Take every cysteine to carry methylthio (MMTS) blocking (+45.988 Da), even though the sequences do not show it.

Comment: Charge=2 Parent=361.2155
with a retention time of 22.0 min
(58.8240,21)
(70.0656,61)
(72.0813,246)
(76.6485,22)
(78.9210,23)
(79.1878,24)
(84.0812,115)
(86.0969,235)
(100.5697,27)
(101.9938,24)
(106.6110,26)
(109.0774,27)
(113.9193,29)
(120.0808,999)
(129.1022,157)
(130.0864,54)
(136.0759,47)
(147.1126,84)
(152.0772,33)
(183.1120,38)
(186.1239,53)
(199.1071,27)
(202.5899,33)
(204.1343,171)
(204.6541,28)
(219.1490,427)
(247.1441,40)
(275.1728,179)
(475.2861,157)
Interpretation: FVLSAGK
ID confidence: 98%
Modifications: none
Share of listed intensity explained: 86%
Cleavages seen: 4 of 6
Organism: Diaphorina citri
Residues whose order the peaks leave open: F1-V2, L3-S4
Assignments: 120.0808 immonium F, 219.1490 a2, 72.0813 immonium V, 86.0969 immonium L/I, 275.1728 y3, 204.1343 y2, 129.1022 y1-H2O, 475.2861 y5, 84.0812 immonium K-NH3, 147.1126 y1, 130.0864 y1-NH3, 186.1239 y2-H2O, 247.1441 b2

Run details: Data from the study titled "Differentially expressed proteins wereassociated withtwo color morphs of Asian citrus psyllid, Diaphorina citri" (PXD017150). organism=Diaphorina citri. The sample was digested using trypsin. Tandem mass spectra were obtained on Q Exactive.